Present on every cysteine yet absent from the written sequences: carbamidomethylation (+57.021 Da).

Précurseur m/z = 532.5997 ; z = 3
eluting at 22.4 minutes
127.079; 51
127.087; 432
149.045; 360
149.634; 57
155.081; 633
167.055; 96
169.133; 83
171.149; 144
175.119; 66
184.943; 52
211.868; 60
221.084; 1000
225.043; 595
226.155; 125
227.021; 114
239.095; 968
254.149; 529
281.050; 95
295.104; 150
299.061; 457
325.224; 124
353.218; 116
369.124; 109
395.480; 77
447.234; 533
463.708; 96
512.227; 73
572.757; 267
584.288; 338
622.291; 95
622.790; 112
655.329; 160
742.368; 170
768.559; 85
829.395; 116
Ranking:
1. GPVVVSNNSSAHGSQR: 0.99
Explained intensity: 44%
From protein: Pogo transposable element with ZNF domain (POGZ, Q7Z3K3)
Neutral mass: 1594.777 Da
Residues whose order the peaks leave open: G1-P2, S6-N8, G13-Q15
Peak annotations:
127.079; 51 [unassigned]
127.087; 432 [a2]
149.045; 360 [unassigned]
149.634; 57 [unassigned]
155.081; 633 [b2]
167.055; 96 [unassigned]
169.133; 83 [unassigned]
171.149; 144 [unassigned]
175.119; 66 [y1]
184.943; 52 [unassigned]
211.868; 60 [unassigned]
221.084; 1000 [unassigned]
225.043; 595 [unassigned]
226.155; 125 [a3]
227.021; 114 [unassigned]
239.095; 968 [unassigned]
254.149; 529 [b3]
281.050; 95 [unassigned]
295.104; 150 [unassigned]
299.061; 457 [unassigned]
325.224; 124 [a4]
353.218; 116 [b4]
369.124; 109 [unassigned]
395.480; 77 [unassigned]
447.234; 533 [y4]
463.708; 96 [y9-NH3^2]
512.227; 73 [unassigned]
572.757; 267 [y11^2]
584.288; 338 [y5]
622.291; 95 [y12^2]
622.790; 112 [y12^2+i]
655.329; 160 [y6]
742.368; 170 [unassigned]
768.559; 85 [unassigned]
829.395; 116 [y8]

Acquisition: Source organism: Homo sapiens. Acquired with HCD fragmentation.